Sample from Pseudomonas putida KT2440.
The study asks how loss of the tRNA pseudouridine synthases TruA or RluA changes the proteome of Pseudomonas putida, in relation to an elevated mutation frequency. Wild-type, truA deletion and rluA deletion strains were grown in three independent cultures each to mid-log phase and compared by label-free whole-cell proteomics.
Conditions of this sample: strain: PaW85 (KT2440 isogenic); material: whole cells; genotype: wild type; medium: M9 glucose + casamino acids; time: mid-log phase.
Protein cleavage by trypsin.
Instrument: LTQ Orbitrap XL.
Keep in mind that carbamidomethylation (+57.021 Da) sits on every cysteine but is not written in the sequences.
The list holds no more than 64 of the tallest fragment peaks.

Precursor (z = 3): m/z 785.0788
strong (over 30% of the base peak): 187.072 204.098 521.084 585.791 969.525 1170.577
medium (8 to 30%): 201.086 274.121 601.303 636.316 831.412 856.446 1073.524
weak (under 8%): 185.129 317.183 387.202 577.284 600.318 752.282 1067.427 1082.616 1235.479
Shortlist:
#1 EAGEKLIDLLTPGNANAEEQLK (90%)
Mods: none
Calculated monoisotopic mass: 2352.2173 Da
Error: -1.1 ppm
Explained intensity: 66%
Bonds covered: 6 of 21
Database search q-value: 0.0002
From protein: Potassium binding protein Kbp (ygaU, Q88R76)
Location: 9-30
Neutral mass: 2352.215 Da
Peak annotations: 187.072: internal GE | 201.086: b2 | 577.284: y11-NH3++ | 585.791: y11++ | 636.316: y12++ | 856.446: b8 | 969.525: b9 | 1073.524: y10 | 1082.616: b10 | 1170.577: y11